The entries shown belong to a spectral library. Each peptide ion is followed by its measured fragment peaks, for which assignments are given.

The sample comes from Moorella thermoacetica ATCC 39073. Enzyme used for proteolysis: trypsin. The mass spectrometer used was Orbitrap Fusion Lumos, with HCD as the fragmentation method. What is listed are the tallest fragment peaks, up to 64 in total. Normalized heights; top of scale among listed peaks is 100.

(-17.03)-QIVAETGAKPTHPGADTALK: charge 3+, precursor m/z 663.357
110.072 46 imm(H)
129.102 79 y1-H2O
130.087 14 y1-NH3
143.118 8 int(VA-CO)
147.113 22 y1
171.113 9 int(VA)
178.251 10
197.129 13 a2
200.140 10 int(AK)
201.087 24 int(AE)
209.140 34
223.156 20
237.134 20
251.150 24
260.197 14 y2
296.197 14 a3
300.155 8 int(VAE)
324.192 85 b3
332.207 10
341.145 17 int(PGAD)
386.714 51 y8 2+
395.229 32 b4
432.282 20 y4
455.249 9
513.230 10 int(PGADTA)
524.274 8 b5
554.293 18 y11 2+
555.629 12 y17 3+
592.320 8
618.341 20 y6
626.316 9
648.334 7
658.813 11
667.821 10
675.367 31 y7
682.367 31 y14 2+
693.370 18
703.341 7
732.893 46 y15 2+
763.364 7
772.421 100 y8
786.408 38
787.414 46
797.417 23 y16 2+
804.406 12
820.410 7 b17-H2O 2+
823.924 7 y17-H2O 2+
832.933 37 y17 2+
875.451 21
876.439 12
893.450 12
909.479 7 y9
915.509 7
961.473 7
975.515 16
976.496 9
1061.568 7 b11-H2O
1062.577 10
1074.577 30
1089.562 10 y11-H2O
1107.579 73 y11
1187.647 8
1188.641 10 a12
1216.635 16 b12
Reliability: good